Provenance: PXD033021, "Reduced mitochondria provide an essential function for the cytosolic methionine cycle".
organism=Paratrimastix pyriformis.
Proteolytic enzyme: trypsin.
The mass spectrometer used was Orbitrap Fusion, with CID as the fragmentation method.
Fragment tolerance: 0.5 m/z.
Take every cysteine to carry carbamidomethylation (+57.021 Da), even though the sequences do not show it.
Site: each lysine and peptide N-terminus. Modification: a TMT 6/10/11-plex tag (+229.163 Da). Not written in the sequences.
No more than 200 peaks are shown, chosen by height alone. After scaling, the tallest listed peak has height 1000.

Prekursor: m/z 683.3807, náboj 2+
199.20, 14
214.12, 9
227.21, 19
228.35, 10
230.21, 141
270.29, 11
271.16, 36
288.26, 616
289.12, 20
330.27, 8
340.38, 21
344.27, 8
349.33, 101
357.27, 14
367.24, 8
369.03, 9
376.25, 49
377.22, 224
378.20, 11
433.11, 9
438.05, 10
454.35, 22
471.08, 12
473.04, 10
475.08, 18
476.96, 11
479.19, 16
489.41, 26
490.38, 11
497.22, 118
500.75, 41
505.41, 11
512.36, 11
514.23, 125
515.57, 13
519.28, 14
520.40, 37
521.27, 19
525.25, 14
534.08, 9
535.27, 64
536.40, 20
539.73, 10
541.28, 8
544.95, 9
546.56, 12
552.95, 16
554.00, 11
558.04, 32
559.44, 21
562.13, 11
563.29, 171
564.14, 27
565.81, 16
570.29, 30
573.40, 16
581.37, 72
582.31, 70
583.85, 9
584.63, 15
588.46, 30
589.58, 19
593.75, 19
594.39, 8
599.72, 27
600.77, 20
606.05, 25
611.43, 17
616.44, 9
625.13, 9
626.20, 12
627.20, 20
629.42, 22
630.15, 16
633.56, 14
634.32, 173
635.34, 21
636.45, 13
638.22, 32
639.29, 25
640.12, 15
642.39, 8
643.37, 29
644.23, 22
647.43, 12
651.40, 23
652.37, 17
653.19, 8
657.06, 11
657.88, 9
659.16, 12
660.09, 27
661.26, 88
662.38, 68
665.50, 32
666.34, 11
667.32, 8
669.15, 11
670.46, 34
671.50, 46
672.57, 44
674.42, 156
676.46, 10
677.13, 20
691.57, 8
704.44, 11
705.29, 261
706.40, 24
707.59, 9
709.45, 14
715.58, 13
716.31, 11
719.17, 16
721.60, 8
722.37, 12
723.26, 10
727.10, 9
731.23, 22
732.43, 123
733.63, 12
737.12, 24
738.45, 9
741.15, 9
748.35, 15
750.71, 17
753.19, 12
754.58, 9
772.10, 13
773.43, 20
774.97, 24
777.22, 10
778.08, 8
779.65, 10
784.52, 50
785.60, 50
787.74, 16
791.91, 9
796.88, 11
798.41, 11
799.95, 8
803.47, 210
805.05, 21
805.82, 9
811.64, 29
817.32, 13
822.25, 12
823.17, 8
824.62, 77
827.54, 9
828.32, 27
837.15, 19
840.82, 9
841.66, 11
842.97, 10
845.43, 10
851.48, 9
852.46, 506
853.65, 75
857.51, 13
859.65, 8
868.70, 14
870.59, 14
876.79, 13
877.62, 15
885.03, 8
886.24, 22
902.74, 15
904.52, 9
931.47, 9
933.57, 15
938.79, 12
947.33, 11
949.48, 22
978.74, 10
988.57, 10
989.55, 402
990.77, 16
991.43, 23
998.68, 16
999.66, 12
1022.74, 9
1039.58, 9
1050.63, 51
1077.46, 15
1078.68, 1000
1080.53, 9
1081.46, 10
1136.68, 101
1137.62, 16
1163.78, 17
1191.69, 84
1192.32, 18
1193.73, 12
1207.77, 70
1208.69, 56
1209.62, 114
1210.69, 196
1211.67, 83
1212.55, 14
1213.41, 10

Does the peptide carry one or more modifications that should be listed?
None to report.

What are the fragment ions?
b7	1078.68
y2	288.26
b5	852.46
y8	989.55
b4	705.29
b1	377.22
y7	803.47
b3	634.32
b2	563.29
precursor-H2O++	674.42
y4	514.23
y6	732.43
y4-NH3	497.22
a1	349.33
y5	661.26
b8	1191.69
b5 isotope	853.65
a2	535.27
y2-NH3	271.16
y5-H2O	643.37
b2 isotope	564.14
b4 isotope	706.40
b6	949.48
b3 isotope	635.34
b1 isotope	378.20

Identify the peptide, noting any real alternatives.
FWAAFPEIR
Confidence: very strong, 99%
Lower-ranked matches: none close